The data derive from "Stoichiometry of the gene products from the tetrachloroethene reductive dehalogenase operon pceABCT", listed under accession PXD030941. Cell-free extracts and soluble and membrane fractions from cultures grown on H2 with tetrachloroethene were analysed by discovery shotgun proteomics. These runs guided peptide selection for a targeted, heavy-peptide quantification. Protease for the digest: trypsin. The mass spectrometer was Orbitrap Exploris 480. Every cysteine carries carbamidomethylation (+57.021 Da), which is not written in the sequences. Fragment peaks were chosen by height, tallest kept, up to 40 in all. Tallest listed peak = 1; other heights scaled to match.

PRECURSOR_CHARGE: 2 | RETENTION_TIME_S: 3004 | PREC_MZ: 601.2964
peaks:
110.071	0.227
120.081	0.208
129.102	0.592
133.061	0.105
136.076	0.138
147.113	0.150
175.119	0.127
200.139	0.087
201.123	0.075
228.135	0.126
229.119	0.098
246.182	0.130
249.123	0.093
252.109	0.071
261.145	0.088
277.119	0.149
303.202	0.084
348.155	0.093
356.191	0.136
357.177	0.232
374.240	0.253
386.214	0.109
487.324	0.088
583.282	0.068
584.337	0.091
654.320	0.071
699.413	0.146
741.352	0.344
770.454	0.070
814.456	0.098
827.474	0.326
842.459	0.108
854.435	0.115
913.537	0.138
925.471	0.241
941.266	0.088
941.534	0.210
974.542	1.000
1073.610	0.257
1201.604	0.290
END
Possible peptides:
1. FEAISAGSTYR (confidence 99%)
PTMs: none
Mass error: +0.6 ppm
Cleavages seen: 6 of 10
Annotation: 120.08 -> imm(F), 136.08 -> imm(Y), 175.12 -> y1, 249.12 -> a2, 277.12 -> b2, 348.16 -> b3, 583.28 -> y5, 654.32 -> y6, 741.35 -> y7, 854.44 -> y8, 925.47 -> y9
Likely co-fragmented peptide: KVFGATVIPNR, 2+, precursor 601.36. Ions: 386.21 -> y3, 699.41 -> y6, 770.45 -> y7, 827.47 -> y8, 974.54 -> y9, 1073.61 -> y10